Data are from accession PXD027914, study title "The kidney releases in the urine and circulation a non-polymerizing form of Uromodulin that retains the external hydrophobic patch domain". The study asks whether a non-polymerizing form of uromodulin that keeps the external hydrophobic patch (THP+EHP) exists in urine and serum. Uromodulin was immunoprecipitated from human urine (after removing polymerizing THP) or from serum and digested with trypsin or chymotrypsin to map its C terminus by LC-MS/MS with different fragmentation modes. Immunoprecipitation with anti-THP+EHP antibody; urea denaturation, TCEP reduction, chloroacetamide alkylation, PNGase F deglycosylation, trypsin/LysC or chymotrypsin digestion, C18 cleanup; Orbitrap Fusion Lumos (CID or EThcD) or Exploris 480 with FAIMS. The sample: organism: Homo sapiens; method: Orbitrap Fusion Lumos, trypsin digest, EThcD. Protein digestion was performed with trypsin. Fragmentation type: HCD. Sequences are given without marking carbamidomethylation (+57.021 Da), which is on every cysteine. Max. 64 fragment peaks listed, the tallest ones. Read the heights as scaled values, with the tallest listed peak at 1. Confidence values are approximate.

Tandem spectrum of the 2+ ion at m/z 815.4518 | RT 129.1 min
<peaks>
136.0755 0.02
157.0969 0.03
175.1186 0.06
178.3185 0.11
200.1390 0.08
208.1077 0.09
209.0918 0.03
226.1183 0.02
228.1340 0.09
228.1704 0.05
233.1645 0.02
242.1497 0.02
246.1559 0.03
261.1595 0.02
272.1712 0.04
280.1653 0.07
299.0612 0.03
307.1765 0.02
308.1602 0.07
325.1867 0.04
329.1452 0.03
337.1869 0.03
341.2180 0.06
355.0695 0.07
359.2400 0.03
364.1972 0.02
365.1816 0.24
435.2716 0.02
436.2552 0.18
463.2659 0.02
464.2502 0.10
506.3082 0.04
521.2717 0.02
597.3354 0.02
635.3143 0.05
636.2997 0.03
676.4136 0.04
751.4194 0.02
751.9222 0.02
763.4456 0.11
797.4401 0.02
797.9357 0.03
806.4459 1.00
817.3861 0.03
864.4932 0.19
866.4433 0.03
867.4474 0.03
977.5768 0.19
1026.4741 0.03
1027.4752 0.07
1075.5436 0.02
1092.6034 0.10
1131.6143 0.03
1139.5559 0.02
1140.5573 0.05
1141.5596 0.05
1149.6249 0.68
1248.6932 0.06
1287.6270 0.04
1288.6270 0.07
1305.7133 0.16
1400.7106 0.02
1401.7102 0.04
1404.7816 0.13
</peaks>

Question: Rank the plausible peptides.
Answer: QPVGVGDLTSGLFLAR
Confidence: confident, 99%
Competing matches: none found

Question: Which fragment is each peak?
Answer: 157.0969 int VG, 175.1186 y1, 208.1077 b2-H2O, 209.0918 b2-NH3, 226.1183 b2, 233.1645 int LF-CO, 246.1559 y2, 261.1595 int LF, 307.1765 b3-H2O, 308.1602 b3-NH3, 325.1867 b3, 329.1452 int GVGD, 359.2400 y3, 364.1972 b4-H2O, 365.1816 b4-NH3, 463.2659 b5-H2O, 464.2502 b5-NH3, 506.3082 y4, 521.2717 b6-NH3, 635.3143 b7-H2O, 636.2997 b7-NH3, 676.4136 y6, 751.4194 y15^2+, 751.9222 y15^2+ M+1, 763.4456 y7, 806.4459 parent-H2O^2+, 864.4932 y8, 977.5768 y9, 1092.6034 y10, 1131.6143 y11-H2O, 1149.6249 y11, 1248.6932 y12, 1305.7133 y13, 1404.7816 y14

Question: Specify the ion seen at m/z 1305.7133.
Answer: That peak, m/z 1305.7133, is y13: the last 13 residues (GVGDLTSGLFLAR), charge 1+.